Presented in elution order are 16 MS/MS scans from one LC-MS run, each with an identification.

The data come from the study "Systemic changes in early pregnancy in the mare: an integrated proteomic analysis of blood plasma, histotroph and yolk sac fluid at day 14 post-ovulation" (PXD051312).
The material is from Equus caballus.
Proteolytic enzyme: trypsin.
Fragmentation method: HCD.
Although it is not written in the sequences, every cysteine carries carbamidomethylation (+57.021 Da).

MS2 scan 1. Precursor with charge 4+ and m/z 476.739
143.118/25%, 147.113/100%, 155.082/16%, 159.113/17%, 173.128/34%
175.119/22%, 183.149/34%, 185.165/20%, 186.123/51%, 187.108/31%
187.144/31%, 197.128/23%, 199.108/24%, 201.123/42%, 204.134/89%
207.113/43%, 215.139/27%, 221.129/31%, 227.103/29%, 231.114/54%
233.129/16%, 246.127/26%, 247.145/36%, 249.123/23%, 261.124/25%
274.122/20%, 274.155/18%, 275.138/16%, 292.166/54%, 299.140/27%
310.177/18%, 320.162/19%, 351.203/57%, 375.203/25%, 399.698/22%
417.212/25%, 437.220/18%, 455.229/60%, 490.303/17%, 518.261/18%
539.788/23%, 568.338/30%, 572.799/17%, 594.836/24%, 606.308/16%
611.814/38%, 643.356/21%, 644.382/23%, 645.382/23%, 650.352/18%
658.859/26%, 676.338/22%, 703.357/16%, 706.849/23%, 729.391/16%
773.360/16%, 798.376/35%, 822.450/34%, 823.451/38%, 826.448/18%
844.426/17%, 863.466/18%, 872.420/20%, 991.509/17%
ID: YKYPEGSSQERQVFGK as its M+1 isotope - secure
Ions assigned: 147.113 y1, 186.123 y2-H2O, 187.108 y2-NH3, 204.134 y2, 274.155 b2-H2O, 275.138 b2-NH3, 292.166 b2, 351.203 y3, 375.203 int QVF, 437.220 b3-H2O, 455.229 b3, 518.261 int KYPE, 539.788 y9(2+), 611.814 y11(2+), 676.338 y12(2+), 863.466 y7

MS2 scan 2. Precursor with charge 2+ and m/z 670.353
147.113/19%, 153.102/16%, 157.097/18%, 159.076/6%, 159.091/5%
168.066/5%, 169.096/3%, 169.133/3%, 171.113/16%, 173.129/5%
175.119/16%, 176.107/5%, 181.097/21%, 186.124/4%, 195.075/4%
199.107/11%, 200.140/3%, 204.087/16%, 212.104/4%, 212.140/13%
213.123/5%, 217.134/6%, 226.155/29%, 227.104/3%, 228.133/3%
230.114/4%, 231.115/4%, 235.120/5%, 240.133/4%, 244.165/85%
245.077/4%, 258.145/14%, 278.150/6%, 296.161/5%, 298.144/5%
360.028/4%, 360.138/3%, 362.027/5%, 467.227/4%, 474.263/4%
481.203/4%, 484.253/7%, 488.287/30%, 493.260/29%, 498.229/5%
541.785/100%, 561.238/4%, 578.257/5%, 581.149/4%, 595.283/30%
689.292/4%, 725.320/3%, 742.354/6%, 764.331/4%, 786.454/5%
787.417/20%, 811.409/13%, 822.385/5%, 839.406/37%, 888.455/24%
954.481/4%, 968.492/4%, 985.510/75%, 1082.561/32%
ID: VGTPPTGNQPFPK - secure
Ions assigned: 147.113 y1, 157.097 b2, 159.076 int GT, 171.113 int TP-CO, 181.097 int TP-H2O, 199.107 int TP, 226.155 y2-H2O, 240.133 b3-H2O, 244.165 y2, 258.145 b3, 278.150 int TPP-H2O, 296.161 int TPP, 467.227 int PPTGN, 484.253 y9-H2O(2+), 488.287 y4, 493.260 y9(2+), 498.229 int PTGNQ, 541.785 y10(2+), 595.283 int PPTGNQ, 787.417 y7, 888.455 y8, 968.492 y9-NH3, 985.510 y9, 1082.561 y10

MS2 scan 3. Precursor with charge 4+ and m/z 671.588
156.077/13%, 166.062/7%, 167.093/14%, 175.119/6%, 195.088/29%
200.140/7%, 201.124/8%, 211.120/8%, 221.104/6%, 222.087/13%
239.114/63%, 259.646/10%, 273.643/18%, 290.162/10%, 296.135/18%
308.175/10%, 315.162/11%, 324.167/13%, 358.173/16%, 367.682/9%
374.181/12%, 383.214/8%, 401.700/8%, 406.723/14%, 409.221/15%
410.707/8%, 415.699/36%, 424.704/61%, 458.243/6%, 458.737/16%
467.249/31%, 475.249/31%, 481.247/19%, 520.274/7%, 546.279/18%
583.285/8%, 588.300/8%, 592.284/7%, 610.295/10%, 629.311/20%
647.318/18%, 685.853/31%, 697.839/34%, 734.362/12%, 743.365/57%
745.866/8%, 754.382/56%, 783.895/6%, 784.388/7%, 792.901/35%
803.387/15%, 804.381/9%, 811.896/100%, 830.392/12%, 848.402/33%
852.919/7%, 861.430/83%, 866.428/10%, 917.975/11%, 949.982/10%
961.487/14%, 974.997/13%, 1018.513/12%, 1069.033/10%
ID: THGIHTSNIVDLTQTDRCLHARH as its M+1 isotope - secure
Ions assigned: 156.077 y1, 167.093 int HG-CO, 195.088 int HG, 211.120 a2, 221.104 b2-H2O, 239.114 b2, 273.643 b5(2+), 296.135 b3, 308.175 int HGI, 315.162 b6-H2O(2+), 324.167 b6(2+), 367.682 b7(2+), 383.214 y3, 409.221 b4, 415.699 b8-H2O(2+), 424.704 b8(2+), 475.249 y7(2+), 481.247 b9(2+), 520.274 y4, 546.279 b5, 583.285 y9(2+), 588.300 b11(2+), 629.311 b6-H2O, 697.839 y11(2+), 734.362 b7, 745.866 y12-NH3(2+), 754.382 y12(2+), 803.387 y13-NH3(2+), 811.896 y13(2+), 830.392 b8-H2O, 848.402 b8, 852.919 y14-NH3(2+), 861.430 y14(2+), 917.975 y15(2+), 961.487 b9, 974.997 y16(2+), 1018.513 y17(2+), 1069.033 y18(2+)

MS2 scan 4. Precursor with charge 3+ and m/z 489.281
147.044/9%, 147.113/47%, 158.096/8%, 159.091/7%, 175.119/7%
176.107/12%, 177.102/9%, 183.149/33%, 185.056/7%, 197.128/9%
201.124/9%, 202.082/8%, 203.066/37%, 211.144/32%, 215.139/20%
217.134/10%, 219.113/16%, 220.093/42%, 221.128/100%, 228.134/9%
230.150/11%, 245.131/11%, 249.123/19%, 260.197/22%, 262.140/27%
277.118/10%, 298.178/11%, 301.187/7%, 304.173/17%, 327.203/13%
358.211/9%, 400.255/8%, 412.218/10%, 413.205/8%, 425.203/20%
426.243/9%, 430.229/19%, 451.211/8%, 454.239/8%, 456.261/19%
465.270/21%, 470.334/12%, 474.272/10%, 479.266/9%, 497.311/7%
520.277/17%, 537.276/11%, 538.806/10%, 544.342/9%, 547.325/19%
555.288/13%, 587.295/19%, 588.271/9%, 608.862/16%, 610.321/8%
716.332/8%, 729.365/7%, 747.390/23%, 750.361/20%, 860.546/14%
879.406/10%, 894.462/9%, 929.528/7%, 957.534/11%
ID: TFEINPRHPLIK as its M+1 isotope - probable
Ions assigned: 147.113 y1, 221.128 a2, 249.123 b2, 260.197 y2, 470.334 y4, 544.342 y9(2+), 588.271 b5-NH3, 608.862 y10(2+), 860.546 y7

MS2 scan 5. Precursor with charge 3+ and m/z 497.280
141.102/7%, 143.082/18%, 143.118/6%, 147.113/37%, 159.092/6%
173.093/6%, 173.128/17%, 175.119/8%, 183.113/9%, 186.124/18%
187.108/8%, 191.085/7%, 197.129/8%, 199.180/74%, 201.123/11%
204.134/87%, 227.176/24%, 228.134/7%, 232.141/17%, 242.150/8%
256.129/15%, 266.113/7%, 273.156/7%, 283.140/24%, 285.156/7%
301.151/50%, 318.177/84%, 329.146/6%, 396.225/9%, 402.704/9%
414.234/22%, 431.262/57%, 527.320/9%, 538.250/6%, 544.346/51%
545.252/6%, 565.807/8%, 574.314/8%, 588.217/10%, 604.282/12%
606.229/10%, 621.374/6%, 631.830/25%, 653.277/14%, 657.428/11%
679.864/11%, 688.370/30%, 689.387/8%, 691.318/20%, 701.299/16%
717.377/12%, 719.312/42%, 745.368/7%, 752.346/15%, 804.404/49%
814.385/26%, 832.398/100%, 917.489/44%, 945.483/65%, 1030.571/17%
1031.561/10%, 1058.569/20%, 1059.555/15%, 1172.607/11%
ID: ILDRCSSILLNGK as its M+1 isotope - secure
Ions assigned: 147.113 y1, 173.128 int SI-CO, 183.113 int SI-H2O, 186.124 y2-H2O, 187.108 y2-NH3, 199.180 a2, 201.123 int SI, 204.134 y2, 227.176 b2, 228.134 int LN, 285.156 int LNG, 301.151 y3-NH3, 318.177 y3, 414.234 y4-NH3, 431.262 y4, 527.320 y5-NH3, 544.346 y5, 545.252 int LDRC, 565.807 y10-NH3(2+), 574.314 y10(2+), 631.830 y11(2+), 657.428 y6, 679.864 y12-NH3(2+), 688.370 y12(2+), 745.368 b6, 804.404 a7, 814.385 b7-H2O, 832.398 b7, 917.489 a8, 945.483 b8, 1030.571 a9, 1058.569 b9

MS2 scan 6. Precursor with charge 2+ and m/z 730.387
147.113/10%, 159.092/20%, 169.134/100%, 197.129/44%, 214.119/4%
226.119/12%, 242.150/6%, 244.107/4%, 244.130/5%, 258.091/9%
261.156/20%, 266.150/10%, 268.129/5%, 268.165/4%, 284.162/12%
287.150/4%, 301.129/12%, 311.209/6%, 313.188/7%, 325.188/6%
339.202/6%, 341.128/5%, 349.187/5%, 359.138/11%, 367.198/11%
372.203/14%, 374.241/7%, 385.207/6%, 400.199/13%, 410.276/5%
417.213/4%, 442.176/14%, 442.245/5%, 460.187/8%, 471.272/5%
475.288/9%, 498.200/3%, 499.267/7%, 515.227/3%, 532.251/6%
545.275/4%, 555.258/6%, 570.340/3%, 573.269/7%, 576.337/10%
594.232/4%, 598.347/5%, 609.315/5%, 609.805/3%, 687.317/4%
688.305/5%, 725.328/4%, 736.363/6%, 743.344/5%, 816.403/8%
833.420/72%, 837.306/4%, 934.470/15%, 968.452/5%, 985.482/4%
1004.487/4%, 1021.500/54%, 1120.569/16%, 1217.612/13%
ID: AGLPVSTPCTTINK as its M+1 isotope - secure
Ions assigned: 147.113 y1, 242.150 b3, 244.130 y2-NH3, 261.156 y2, 266.150 int PVS-H2O, 268.165 int GLP, 284.162 int PVS, 311.209 a4, 339.202 b4, 341.128 int TPC-H2O, 359.138 int TPC, 374.241 y3, 385.207 int PVST, 417.213 y7(2+), 460.187 int TPCT, 475.288 y4, 573.269 int PCTTI, 576.337 y5, 609.315 y11(2+), 687.317 int PCTTIN, 736.363 y6, 833.420 y7, 934.470 y8, 1021.500 y9, 1120.569 y10, 1217.612 y11

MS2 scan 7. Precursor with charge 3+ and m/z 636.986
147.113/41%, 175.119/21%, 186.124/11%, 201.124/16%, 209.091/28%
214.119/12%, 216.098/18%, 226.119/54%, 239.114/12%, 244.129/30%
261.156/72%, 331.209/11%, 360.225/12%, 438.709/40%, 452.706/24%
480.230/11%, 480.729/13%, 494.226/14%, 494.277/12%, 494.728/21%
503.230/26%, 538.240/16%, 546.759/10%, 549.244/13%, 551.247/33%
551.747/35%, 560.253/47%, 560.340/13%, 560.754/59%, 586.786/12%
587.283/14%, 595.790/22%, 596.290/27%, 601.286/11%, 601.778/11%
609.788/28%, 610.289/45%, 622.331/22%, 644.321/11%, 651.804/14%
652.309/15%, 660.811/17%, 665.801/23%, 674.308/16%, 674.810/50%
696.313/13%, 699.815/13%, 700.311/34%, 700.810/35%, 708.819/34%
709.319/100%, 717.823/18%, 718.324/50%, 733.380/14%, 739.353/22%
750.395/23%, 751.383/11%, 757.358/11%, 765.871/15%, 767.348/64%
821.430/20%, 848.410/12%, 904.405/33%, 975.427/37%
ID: DNYRFAHTNVESLVNK as its M+2 isotope - secure
Ions assigned: 147.113 y1, 186.124 int NV-CO, 201.124 int SL, 214.119 int NV, 216.098 int TN, 239.114 int HT, 244.129 y2-NH3, 261.156 y2, 360.225 y3, 452.706 b7(2+), 494.226 b8-H2O(2+), 494.728 b8-H2O(2+) isotope, 503.230 b8(2+), 549.244 b4, 551.247 b9-H2O(2+), 551.747 b9-H2O(2+) isotope, 560.253 b9(2+), 560.340 y5, 560.754 b9(2+) isotope, 609.788 b10(2+), 610.289 b10(2+) isotope, 665.801 b11-NH3(2+), 674.308 b11(2+), 674.810 b11(2+) isotope, 696.313 b5, 708.819 b12-H2O(2+), 709.319 b12-H2O(2+) isotope, 717.823 b12(2+), 718.324 b12(2+) isotope, 739.353 a6, 767.348 b6, 904.405 b7

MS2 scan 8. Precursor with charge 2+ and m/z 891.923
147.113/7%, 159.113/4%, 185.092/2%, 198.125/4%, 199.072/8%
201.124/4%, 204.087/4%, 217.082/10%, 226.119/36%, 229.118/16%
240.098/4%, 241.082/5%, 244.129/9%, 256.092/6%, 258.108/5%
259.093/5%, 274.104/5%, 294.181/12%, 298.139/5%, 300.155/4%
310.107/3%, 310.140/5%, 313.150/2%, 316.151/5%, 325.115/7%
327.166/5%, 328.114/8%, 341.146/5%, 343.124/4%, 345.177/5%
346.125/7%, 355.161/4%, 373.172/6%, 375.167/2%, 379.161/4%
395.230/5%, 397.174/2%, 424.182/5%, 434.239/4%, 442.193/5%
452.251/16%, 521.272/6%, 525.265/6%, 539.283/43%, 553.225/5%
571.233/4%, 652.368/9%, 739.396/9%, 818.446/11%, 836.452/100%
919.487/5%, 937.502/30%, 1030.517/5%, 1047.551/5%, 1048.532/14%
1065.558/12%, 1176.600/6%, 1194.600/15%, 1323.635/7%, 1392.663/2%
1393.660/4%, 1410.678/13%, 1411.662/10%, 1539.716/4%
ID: GSVESEEQTPSISGTFK - secure
Ions assigned: 147.113 y1, 185.092 int PS, 199.072 int ES-H2O, 201.124 int SI, 217.082 int ES, 226.119 b3-H2O, 229.118 int VE, 240.098 int EQ-H2O, 241.082 int EE-H2O, 244.129 b3, 258.108 int EQ, 259.093 int EE, 294.181 y2, 298.139 int SVE-H2O, 316.151 int SVE, 327.166 int QTP, 328.114 int ESE-H2O, 345.177 a4, 346.125 int ESE, 355.161 b4-H2O, 373.172 b4, 395.230 y3, 434.239 y4-H2O, 442.193 b5-H2O, 452.251 y4, 521.272 y5-H2O, 539.283 y5, 571.233 b6-H2O, 652.368 y6, 739.396 y7, 818.446 y8-H2O, 836.452 y8, 919.487 y9-H2O, 937.502 y9, 1047.551 y10-H2O, 1048.532 y10-NH3, 1065.558 y10, 1176.600 y11-H2O, 1194.600 y11, 1323.635 y12, 1392.663 y13-H2O, 1393.660 y13-NH3, 1410.678 y13, 1539.716 y14

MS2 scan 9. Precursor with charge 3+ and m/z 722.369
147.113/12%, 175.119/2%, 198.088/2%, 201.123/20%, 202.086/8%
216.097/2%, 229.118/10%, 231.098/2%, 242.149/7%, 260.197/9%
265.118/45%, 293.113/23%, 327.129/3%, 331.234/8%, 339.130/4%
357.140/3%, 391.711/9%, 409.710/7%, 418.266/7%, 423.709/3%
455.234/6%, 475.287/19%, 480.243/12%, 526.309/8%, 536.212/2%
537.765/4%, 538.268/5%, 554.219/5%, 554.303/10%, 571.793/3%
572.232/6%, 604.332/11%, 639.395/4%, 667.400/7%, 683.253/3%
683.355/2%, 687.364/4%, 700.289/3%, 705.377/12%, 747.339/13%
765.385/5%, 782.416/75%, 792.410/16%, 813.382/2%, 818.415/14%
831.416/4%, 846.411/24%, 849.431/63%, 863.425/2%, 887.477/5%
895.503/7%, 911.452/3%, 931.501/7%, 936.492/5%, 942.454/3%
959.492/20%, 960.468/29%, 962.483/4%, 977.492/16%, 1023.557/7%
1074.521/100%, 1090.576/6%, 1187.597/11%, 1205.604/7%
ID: YEPRSNVLDIQGSTEGSAIK as its M+1 isotope - secure
Ions assigned: 147.113 y1, 198.088 int GSA-H2O, 201.123 y4-NH3(2+), 216.097 int GSA, 229.118 int LD, 231.098 int TE, 242.149 int IQ, 260.197 y2, 265.118 a2, 293.113 b2, 331.234 y3, 418.266 y4, 423.709 b7(2+), 455.234 int PRSN, 475.287 y5, 537.765 b9(2+), 538.268 b9(2+) isotope, 554.303 int PRSNV, 604.332 y6, 687.364 y7-H2O, 705.377 y7, 747.339 b6, 792.410 y8, 818.415 a7, 831.416 y9-H2O, 846.411 b7, 849.431 y9, 931.501 a8, 936.492 y18(2+), 959.492 b8, 960.468 y10-NH3, 977.492 y10, 1074.521 b9, 1090.576 y11, 1187.597 b10, 1205.604 y12

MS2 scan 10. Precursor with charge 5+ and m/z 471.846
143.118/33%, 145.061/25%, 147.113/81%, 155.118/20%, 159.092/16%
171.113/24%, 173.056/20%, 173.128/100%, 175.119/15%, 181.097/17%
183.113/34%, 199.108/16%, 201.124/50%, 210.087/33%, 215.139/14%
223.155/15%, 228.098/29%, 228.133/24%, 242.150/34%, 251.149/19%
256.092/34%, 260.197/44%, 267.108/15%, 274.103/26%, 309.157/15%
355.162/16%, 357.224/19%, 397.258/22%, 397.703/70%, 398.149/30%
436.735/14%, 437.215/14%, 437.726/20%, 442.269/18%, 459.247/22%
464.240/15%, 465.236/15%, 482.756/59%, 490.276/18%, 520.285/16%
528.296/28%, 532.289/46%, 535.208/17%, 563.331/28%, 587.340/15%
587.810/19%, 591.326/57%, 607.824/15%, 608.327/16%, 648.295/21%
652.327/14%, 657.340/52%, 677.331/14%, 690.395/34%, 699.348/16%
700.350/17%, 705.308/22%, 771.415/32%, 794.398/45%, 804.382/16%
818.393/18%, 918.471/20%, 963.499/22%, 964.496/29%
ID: DGTVTVRYAPTEVGLHEMHIK as its M+2 isotope - secure
Ions assigned: 143.118 int GL-CO, 145.061 a2, 147.113 y1, 171.113 int GL, 173.056 b2, 173.128 int TV-CO, 181.097 int PT-H2O, 183.113 int TV-H2O, 199.108 int PT, 201.124 int TV, 223.155 int LH-CO, 251.149 int LH, 256.092 b3-H2O, 260.197 y2, 267.108 int HE, 274.103 b3, 355.162 b4-H2O, 357.224 int TVR, 397.258 y3, 397.703 y6(2+), 398.149 int HEM, 437.215 int GLHE, 437.726 b8-H2O(2+), 464.240 y12(3+), 482.756 y8(2+), 490.276 int VRYA, 520.285 int TVRY, 528.296 y4, 532.289 y9(2+), 535.208 int HEMH, 587.810 y10-H2O(2+), 657.340 y5, 794.398 y6, 964.496 y8

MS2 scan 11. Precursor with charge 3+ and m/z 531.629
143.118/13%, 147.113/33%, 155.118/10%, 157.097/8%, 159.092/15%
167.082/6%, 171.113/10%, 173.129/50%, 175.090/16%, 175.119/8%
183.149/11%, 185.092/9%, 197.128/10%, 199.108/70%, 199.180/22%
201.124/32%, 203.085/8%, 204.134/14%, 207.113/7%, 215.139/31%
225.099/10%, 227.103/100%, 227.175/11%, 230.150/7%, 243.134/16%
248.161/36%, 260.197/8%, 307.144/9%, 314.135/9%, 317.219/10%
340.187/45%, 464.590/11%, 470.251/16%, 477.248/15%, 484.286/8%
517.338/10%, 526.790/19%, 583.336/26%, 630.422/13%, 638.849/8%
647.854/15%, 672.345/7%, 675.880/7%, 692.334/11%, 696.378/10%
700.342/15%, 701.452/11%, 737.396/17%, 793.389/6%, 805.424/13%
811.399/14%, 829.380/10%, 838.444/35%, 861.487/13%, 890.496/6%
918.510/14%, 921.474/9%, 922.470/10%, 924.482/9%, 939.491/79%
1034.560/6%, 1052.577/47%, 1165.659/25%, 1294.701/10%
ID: LSPELLTTGRFETK as its M+1 isotope - secure
Ions assigned: 147.113 y1, 157.097 int SP-CO, 167.082 int SP-H2O, 173.129 a2, 185.092 int SP, 197.128 int LT-H2O, 199.108 int PE-CO, 199.180 int LL-CO, 201.124 b2, 215.139 int LT, 227.103 int PE, 227.175 int LL, 230.150 y2-H2O, 243.134 int EL, 248.161 y2, 314.135 int SPE, 340.187 int PEL, 464.590 y12(3+), 470.251 y8(2+), 526.790 y9(2+), 583.336 y10(2+), 638.849 y11-H2O(2+), 647.854 y11(2+), 696.378 y12(2+), 737.396 y6, 838.444 y7, 921.474 y8-H2O, 922.470 y8-NH3, 939.491 y8, 1034.560 y9-H2O, 1052.577 y9, 1165.659 y10, 1294.701 y11

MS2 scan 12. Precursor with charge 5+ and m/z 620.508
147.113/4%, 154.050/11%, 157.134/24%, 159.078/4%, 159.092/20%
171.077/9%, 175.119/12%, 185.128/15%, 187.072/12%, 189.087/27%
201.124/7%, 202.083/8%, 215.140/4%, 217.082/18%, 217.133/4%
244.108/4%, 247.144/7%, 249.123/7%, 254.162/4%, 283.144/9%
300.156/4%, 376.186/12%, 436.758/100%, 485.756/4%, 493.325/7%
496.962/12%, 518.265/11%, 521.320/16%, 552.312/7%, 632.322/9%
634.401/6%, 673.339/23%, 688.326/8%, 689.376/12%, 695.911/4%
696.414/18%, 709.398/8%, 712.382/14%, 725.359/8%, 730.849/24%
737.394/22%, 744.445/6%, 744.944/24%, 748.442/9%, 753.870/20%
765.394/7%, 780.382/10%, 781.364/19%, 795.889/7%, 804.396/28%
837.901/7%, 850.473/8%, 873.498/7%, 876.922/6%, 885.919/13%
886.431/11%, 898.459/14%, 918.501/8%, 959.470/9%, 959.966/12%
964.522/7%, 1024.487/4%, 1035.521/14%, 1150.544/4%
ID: SEPRGPLINSEFYTGWLDHWGQRHSK as its M+1 isotope - secure
Ions assigned: 147.113 y1, 159.092 W immonium, 189.087 a2, 217.082 b2, 300.156 y7(3+), 518.265 y8(2+), 521.320 int PRGPL, 632.322 y10(2+), 634.401 int PRGPLI, 709.398 a7, 712.382 y6, 725.359 y11(2+), 737.394 b7, 753.870 y12(2+), 795.889 y13-NH3(2+), 804.396 y13(2+), 850.473 b8, 876.922 y14-H2O(2+), 885.919 y14(2+), 898.459 y7, 959.470 y15(2+), 959.966 y15(2+) isotope, 964.522 b9, 1035.521 y8, 1150.544 y9

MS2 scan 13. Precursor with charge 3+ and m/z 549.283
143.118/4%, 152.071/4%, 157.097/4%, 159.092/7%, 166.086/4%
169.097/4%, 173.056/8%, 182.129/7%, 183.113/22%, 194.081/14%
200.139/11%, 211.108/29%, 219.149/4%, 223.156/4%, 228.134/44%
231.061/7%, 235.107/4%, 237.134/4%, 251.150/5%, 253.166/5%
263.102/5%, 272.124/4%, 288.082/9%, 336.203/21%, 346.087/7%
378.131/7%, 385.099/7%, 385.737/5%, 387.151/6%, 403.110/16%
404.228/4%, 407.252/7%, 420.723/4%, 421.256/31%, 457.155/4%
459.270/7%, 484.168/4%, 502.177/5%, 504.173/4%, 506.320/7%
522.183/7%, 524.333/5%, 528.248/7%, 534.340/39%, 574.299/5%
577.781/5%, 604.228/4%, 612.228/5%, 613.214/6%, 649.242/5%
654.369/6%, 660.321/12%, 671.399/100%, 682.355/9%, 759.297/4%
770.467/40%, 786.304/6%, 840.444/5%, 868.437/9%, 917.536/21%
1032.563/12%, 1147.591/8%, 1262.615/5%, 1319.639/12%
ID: VQVGDDDFVHIRVF - secure
Ions assigned: 157.097 int VG, 166.086 y1, 173.056 int GD, 200.139 a2, 211.108 b2-NH3, 223.156 int HI-CO, 228.134 b2, 231.061 int DD, 235.107 int DF-CO, 237.134 int VH, 251.150 int HI, 263.102 int DF, 272.124 int VGD, 288.082 int GDD, 336.203 y5(2+), 346.087 int DDD, 378.131 int DDF, 385.737 y6(2+), 387.151 int VGDD, 403.110 int GDDD, 404.228 y3-NH3, 407.252 int HIR, 421.256 y3, 459.270 y7(2+), 506.320 int VHIR, 534.340 y4, 574.299 y9(2+), 654.369 y5-NH3, 660.321 y11(2+), 671.399 y5, 770.467 y6, 917.536 y7, 1032.563 y8, 1147.591 y9, 1262.615 y10, 1319.639 y11

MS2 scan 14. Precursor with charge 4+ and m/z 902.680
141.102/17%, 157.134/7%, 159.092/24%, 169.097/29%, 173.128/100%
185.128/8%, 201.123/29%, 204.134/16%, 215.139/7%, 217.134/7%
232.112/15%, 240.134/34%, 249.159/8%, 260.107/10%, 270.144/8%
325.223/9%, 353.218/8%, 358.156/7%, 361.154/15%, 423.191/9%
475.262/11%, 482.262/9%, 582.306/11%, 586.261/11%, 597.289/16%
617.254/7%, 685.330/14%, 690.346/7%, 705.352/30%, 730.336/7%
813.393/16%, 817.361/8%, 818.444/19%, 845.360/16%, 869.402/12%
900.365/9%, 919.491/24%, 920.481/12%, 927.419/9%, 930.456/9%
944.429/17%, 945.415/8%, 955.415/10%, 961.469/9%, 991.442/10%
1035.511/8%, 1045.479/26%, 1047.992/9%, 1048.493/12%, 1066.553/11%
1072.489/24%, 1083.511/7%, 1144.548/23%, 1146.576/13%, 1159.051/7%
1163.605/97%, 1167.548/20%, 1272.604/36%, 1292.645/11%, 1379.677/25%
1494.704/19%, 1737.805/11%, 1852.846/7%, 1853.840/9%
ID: TVCVYGHLDVQPAALEDGWDSEPFTLTERDGK as its M+2 isotope - secure
Ions assigned: 141.102 int PA-CO, 157.134 int AL-CO, 159.092 y4(3+), 169.097 int PA, 173.128 a2, 185.128 int AL, 201.123 b2, 204.134 y2, 215.139 int TL, 232.112 int VC-CO, 240.134 int PAA, 260.107 int VC, 353.218 int PAAL, 361.154 b3, 475.262 y4, 482.262 int PAALE, 582.306 y10(2+), 597.289 int PAALED, 685.330 b12(2+), 690.346 y12(2+), 705.352 y6, 817.361 b7, 818.444 y7, 869.402 y15(2+), 919.491 y8, 930.456 b8, 991.442 y17(2+), 1045.479 b9, 1047.992 y18(2+), 1048.493 y18(2+) isotope, 1066.553 y9, 1083.511 y19(2+), 1144.548 b10, 1146.576 y10-NH3, 1163.605 y10, 1167.548 y21(2+), 1272.604 b11, 1292.645 y11, 1379.677 y12, 1494.704 y13, 1737.805 y15, 1852.846 y16, 1853.840 y16 isotope

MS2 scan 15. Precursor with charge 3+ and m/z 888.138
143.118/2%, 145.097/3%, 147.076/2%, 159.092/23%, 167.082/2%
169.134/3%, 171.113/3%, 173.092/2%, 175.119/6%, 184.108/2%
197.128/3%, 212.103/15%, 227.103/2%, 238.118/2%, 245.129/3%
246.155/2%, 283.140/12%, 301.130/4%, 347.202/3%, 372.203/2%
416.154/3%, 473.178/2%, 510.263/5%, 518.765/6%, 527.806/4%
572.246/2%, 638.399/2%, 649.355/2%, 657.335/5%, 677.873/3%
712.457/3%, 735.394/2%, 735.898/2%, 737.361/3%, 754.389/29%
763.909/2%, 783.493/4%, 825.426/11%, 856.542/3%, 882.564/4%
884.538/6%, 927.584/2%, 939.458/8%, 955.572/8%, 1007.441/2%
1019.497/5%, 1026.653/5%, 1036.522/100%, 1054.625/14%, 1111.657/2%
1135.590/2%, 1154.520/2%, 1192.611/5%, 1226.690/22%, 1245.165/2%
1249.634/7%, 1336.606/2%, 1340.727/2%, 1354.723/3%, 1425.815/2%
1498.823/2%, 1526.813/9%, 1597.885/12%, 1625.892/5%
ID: ATPVLRFVAVGDWGGVPNAPFYTAR as its M+1 isotope - secure
Ions assigned: 143.118 int VA-CO, 145.097 a2, 159.092 W immonium, 169.134 int PV-CO, 171.113 int VA, 173.092 b2, 175.119 y1, 184.108 int PN-CO, 197.128 int PV, 212.103 int PN, 245.129 int PF, 246.155 y2, 283.140 int PNA, 301.130 int WGG, 347.202 y3, 416.154 int GDWG, 510.263 y4, 518.765 y9(2+), 638.399 b6, 657.335 y5, 735.394 b14(2+), 735.898 b14(2+) isotope, 737.361 y6-NH3, 754.389 y6, 763.909 b15(2+), 825.426 y7, 856.542 a8, 884.538 b8, 927.584 a9, 955.572 b9, 1019.497 y9-NH3, 1036.522 y9, 1111.657 b11, 1135.590 y10, 1192.611 y11, 1226.690 b12, 1245.165 y23(2+), 1249.634 y12, 1498.823 a15, 1526.813 b15, 1597.885 a16, 1625.892 b16

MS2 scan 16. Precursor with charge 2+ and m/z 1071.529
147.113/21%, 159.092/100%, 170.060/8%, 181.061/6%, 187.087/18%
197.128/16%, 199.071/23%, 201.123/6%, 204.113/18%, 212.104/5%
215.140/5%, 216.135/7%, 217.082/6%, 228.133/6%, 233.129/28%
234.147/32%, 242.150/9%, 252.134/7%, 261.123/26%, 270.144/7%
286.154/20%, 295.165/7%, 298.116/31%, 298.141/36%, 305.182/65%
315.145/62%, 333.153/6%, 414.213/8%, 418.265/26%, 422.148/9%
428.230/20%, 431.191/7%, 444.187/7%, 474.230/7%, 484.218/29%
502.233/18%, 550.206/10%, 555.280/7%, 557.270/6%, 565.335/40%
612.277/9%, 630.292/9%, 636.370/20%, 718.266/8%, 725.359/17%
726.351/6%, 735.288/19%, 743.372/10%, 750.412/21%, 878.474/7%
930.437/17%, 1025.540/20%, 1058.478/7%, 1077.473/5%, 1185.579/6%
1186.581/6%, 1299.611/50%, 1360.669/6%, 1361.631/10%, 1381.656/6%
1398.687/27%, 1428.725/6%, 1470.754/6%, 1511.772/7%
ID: ESVWQLVNCFQNAFIASK as its M+1 isotope - secure
Ions assigned: 147.113 y1, 159.092 W immonium, 199.071 b2-H2O, 216.135 y2-H2O, 217.082 b2, 234.147 y2, 242.150 int QL, 286.154 int VW, 298.141 b3-H2O, 305.182 y3, 315.145 int WQ, 333.153 int NAF, 414.213 int VWQ, 418.265 y4, 422.148 int NCF, 428.230 int WQL, 484.218 b4-H2O, 502.233 b4, 550.206 int NCFQ, 565.335 y5, 612.277 b5-H2O, 630.292 b5, 636.370 y6, 725.359 b6-H2O, 726.351 b6-NH3, 743.372 b6, 750.412 y7, 878.474 y8, 1025.540 y9, 1185.579 y10, 1186.581 y10 isotope, 1299.611 y11, 1381.656 y12-NH3, 1398.687 y12, 1511.772 y13